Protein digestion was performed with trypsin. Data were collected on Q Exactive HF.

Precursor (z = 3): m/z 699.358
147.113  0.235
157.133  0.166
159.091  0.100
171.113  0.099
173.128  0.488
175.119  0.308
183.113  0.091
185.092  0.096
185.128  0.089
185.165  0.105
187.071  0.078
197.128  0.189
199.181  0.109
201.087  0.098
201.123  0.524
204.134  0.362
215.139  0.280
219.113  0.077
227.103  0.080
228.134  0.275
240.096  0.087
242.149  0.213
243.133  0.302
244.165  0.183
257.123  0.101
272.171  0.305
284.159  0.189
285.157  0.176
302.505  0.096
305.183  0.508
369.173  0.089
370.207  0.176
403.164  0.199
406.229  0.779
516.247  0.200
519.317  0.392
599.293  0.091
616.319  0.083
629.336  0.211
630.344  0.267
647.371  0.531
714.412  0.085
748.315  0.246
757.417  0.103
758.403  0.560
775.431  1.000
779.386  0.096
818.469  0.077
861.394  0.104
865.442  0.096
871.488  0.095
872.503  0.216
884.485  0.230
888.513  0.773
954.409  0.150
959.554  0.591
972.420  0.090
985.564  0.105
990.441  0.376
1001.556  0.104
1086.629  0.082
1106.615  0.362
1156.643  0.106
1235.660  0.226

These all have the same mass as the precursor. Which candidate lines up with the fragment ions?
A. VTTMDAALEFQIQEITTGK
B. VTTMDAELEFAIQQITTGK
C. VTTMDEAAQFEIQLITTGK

B

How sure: high
Peaks accounted for:
y7: 775.431
y4: 406.229
y8: 888.513
y9: 959.554
y7-NH3: 758.403
y6: 647.371
b2: 201.123
y3: 305.183
a2: 173.128
y5: 519.317
b9: 990.441
y2: 204.134
y10: 1106.615
EL internal: 243.133
IT internal: 215.139
y6-NH3: 630.344
b7: 748.315
y1: 147.113
y11: 1235.660
IQ internal: 242.149
IT-H2O internal: 197.128
b3-H2O: 284.159
IQQ internal: 370.207
AI-CO internal: 157.133
b8: 861.394
y7-H2O: 757.417
QQ internal: 257.123
AE internal: 201.087
y8-NH3: 871.488
b2-H2O: 183.113
AI internal: 185.128
DA internal: 187.071
FA internal: 219.113